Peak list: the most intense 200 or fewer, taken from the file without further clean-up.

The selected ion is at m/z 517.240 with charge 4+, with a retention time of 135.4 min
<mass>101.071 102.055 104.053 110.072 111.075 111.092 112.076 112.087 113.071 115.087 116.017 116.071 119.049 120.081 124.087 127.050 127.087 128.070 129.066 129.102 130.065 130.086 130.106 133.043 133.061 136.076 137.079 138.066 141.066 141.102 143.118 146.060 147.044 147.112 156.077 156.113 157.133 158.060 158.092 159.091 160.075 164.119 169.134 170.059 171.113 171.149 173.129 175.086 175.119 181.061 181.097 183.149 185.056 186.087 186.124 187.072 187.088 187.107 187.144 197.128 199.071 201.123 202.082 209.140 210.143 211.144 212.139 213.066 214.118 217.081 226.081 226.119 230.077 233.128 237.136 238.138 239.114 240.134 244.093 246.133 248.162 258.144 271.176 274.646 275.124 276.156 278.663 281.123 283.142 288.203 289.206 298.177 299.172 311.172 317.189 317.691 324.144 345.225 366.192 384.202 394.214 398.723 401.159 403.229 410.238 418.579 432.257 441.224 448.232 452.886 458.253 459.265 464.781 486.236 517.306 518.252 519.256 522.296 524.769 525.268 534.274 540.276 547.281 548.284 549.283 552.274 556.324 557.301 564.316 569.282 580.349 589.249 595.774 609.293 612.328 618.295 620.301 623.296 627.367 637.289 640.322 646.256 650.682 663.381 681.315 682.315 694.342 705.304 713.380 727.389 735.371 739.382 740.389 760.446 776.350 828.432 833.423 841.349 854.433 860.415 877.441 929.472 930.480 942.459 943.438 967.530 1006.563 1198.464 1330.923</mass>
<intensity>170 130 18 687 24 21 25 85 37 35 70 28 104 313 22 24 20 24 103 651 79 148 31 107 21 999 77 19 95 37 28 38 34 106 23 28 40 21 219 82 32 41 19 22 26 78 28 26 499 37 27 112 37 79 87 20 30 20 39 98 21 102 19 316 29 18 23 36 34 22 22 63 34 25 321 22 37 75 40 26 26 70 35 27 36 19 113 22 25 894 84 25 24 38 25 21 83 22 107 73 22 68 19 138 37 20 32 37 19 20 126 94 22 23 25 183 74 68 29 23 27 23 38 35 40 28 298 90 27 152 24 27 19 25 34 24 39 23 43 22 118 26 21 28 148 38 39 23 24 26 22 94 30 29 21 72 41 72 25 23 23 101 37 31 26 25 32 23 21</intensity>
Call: HVFGQAVKN(+0.98)DQC(+57.02)YDDIR
Estimated confidence: tentative
Not ruled out: HVFGQAVKNDQ(+0.98)C(+57.02)YDDIR, tentative; HVFGQAVKNDQC(+57.02)YDDIR selected as M+1, speculative
Protein match: Coronin-1C (CORO1C, Q9ULV4)
Protein positions: 12-28
Protein's organism: Homo sapiens
Precursor neutral mass: 2064.931 Da
Fragment assignments for the first candidate:
ion	m/z
imm(Y)	136.076
y2	288.203
imm(H)	110.072
y1	175.119
b2	237.136
a2	209.140
imm(F)	120.081
y1-NH3	158.092
imm(Q)	101.071
b5	569.282
y5	681.315
y3	403.229
b6	640.322
imm(C(cam))	133.043
b3-H2O	366.192
b7	739.382
imm(R-NH3)	112.087
y2 M+1	289.206
GQ internal	186.087
imm(Y) M+1	137.079
b3	384.202
y6	841.349
DQ internal	244.093
y5 M+1	682.315
b4	441.224
y2-NH3	271.176
a6	612.328
b7 M+1	740.389
a2 M+1	210.143
AV-CO internal	143.118
AV internal	171.113
imm(H) M+1	111.075
QAV internal	299.172
b6-NH3	623.296
y11-NH3²⁺	705.304
b2 M+1	238.138

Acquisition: Origin (species): Homo sapiens. Experimental condition: material: peripheral blood mononuclear cells; treatment: inflammatory stimulation; extract: nuclear proteins; method: Q Exactive LC-MS/MS. Protease used: trypsin. The spectra were recorded with HCD fragmentation.